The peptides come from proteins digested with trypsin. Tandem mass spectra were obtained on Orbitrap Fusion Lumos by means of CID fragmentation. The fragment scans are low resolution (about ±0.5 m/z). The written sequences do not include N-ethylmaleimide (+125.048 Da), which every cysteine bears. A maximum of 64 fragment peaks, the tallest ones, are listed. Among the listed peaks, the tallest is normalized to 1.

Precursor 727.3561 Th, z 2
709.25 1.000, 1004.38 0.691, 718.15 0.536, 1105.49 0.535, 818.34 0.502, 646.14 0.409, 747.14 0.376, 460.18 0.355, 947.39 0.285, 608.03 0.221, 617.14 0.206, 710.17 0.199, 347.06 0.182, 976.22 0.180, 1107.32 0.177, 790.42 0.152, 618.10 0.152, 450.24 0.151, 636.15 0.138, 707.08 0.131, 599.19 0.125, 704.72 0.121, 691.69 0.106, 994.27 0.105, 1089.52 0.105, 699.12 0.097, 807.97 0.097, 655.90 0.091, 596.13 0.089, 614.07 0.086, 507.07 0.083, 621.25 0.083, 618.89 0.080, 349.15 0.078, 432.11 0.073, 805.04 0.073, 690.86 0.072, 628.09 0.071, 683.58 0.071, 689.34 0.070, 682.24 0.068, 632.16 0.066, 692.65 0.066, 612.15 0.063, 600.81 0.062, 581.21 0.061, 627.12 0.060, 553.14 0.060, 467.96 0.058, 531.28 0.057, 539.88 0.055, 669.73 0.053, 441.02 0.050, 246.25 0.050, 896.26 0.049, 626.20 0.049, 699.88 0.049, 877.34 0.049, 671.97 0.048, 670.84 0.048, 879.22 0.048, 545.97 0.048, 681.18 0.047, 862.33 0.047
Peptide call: YGQTGEATWLTAR - 0.99
Mods: none | Error: -1.4 ppm | Explained intensity: 54% | Bonds covered: 9 of 12 | Precursor neutral mass: 1452.698 Da
Peak identities:
mz,ion
347.06,y3
349.15,b3
432.11,b4-H2O
450.24,b4
460.18,y4
507.07,b5
553.14,y10^2
617.14,y11^2
636.15,b6
646.14,y5
707.08,b7
718.15,precursor-H2O^2
747.14,y6
818.34,y7
947.39,y8
976.22,b9-H2O
994.27,b9
1004.38,y9
1105.49,y10
1107.32,b10